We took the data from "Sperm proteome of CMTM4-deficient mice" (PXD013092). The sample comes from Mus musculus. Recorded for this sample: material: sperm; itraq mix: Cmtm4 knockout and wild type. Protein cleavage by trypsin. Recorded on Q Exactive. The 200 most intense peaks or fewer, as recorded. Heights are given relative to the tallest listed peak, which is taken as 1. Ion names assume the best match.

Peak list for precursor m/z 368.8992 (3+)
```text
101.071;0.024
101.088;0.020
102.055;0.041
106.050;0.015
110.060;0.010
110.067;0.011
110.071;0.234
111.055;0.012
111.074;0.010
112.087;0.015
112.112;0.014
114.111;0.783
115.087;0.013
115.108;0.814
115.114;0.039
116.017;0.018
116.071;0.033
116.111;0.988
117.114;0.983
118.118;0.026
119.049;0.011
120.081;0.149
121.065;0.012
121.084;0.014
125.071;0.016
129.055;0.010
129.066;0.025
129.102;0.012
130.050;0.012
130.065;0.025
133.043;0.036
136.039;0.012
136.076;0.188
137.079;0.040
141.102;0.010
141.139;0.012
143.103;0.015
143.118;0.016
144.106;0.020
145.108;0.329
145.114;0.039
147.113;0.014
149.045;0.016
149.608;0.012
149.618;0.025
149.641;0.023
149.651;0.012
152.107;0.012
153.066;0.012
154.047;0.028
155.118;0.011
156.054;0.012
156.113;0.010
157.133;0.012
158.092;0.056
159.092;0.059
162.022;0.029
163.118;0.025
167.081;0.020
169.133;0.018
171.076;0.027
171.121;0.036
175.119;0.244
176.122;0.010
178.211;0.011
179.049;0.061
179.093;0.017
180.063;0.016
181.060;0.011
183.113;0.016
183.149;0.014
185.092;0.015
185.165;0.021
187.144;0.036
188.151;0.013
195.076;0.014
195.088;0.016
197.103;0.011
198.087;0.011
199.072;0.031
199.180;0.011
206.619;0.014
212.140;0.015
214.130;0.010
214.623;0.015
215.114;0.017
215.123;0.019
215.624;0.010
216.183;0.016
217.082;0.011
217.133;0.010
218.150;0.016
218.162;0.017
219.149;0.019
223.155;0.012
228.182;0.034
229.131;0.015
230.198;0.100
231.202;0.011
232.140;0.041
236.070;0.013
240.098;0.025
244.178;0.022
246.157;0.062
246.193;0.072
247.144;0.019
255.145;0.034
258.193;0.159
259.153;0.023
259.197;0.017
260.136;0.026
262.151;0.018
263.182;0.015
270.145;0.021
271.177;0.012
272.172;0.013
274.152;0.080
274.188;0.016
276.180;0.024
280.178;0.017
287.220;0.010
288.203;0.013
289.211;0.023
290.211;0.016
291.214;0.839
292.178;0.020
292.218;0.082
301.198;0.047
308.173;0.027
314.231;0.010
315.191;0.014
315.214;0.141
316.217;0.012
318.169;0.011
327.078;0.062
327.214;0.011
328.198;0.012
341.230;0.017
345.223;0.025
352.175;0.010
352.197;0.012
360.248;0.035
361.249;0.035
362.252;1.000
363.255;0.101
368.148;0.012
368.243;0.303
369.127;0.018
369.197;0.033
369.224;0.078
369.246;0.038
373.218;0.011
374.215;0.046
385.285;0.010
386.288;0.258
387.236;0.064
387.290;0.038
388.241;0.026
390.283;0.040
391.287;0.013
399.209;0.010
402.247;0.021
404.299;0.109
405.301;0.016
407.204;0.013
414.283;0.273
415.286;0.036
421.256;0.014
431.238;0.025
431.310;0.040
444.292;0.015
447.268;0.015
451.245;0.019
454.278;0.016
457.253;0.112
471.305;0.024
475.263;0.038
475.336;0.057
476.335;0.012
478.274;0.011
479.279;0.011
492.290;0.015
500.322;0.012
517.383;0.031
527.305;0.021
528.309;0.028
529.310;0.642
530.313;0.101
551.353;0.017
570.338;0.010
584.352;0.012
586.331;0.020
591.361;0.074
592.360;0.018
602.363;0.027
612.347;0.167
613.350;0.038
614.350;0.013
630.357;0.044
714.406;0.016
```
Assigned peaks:
| m/z | ion |
|---|---|
| 291.214 | y1 +K(+144.10) |
| 362.252 | y2 +A |
| 475.336 | y3 +I |
| 258.193 | b1 +(+144.10)-L |
| 315.214 | b2 +G |
| 414.283 | b3 +V |
| 529.310 | b4 +D |
| 630.357 | b5 +T |
| 274.188 | y1-NH3 |
| 345.223 | y2-NH3 |
| 612.347 | b5-H2O |
| 230.198 | a1 |
| 287.220 | a2 |
| 386.288 | a3 |
| 602.363 | a5 |
| 199.072 | int DT-H2O |
| 217.082 | int DT |
| 145.108 | tag ion |
| 114.111 | tag reporter |
| 115.108 | tag reporter |
| 115.114 | tag reporter |
| 116.111 | tag reporter |
| 117.114 | tag reporter |
| 118.118 | tag reporter 13C |
| 231.202 | a1 13C |
| 259.197 | b1 13C |
| 292.218 | y1 13C |
| 316.217 | b2 13C |
| 363.255 | y2 13C |
| 387.290 | a3 13C |
| 415.286 | b3 13C |
| 476.335 | y3 13C |
| 530.313 | b4 13C |
| 613.350 | b5-H2O 13C |
| 614.350 | b5-H2O 13C2 |
Potential peptides:
1. (+144.10)-LGVDTIAK(+144.10)	very high
Mods: an iTRAQ 4-plex tag on the N-terminus and an iTRAQ 4-plex tag on K8; Calculated mass: 1103.6794 Da; Matched intensity: 63%; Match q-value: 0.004; Protein match: UBX domain-containing protein 6 (Ubxn6, Q99PL6); Protein positions: 173-180; Organism: Mus musculus; Neutral mass: 1103.676 Da; Order taken from the database: none